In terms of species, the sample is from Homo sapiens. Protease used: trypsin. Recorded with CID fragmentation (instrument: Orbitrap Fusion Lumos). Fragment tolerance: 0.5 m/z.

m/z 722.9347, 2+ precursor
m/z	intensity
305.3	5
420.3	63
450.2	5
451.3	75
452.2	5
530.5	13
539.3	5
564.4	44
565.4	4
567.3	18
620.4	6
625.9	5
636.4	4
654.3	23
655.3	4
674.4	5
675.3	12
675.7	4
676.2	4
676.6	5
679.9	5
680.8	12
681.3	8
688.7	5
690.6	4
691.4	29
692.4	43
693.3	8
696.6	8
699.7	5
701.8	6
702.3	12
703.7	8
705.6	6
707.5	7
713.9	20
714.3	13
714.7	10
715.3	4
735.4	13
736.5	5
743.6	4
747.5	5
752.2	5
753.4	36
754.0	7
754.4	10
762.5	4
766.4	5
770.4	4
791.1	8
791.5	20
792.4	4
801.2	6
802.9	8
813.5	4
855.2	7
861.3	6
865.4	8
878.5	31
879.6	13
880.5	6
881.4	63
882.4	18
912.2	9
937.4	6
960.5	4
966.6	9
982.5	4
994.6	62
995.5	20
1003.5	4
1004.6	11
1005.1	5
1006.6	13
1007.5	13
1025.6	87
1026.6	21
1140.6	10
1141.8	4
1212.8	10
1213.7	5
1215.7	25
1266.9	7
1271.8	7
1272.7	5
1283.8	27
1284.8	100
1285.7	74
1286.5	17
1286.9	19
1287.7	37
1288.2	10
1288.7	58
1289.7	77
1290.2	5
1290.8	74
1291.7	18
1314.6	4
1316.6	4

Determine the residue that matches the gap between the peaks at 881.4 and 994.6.
That is a gap of 113.2, so it matches leucine or isoleucine (L/I) (residue mass 113.1).

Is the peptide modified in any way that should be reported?
Yes: a TMTpro tag on the N-terminus and a TMTpro tag on K7.

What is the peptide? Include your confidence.
(tmtpro)-DFSVQIK(tmtpro) (prob. 99%)

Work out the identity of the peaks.
y1 = 451.3; y2 = 564.4; y3 = 692.4; y4 = 791.5; y5 = 878.5; y6 = 1025.6; b1 = 420.3; b2 = 567.3; b3 = 654.3; b4 = 753.4; b5 = 881.4; b6 = 994.6; y3-H2O = 674.4; y6-H2O = 1007.5; b3-H2O = 636.4; b4-H2O = 735.4; a2 = 539.3; a6 = 966.6; precursor-H2O^2 = 713.9; y1 M+1 = 452.2; y2 M+1 = 565.4; b3 M+1 = 655.3; y3 M+1 = 693.3; b4-H2O M+1 = 736.5; y4 M+1 = 792.4; y5 M+1 = 879.6; b5 M+1 = 882.4; b6 M+1 = 995.5; y6 M+1 = 1026.6

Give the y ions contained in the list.
y1, y2, y3, y4, y5 and y6.

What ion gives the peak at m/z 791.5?
The peak at m/z 791.5 comes from y4, that is, the last 4 residues (VQIK), charge 1+.

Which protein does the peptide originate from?
Vigilin (HDLBP, Q00341), residues 902 to 908.

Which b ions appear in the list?
b1, b2, b3, b4, b5 and b6.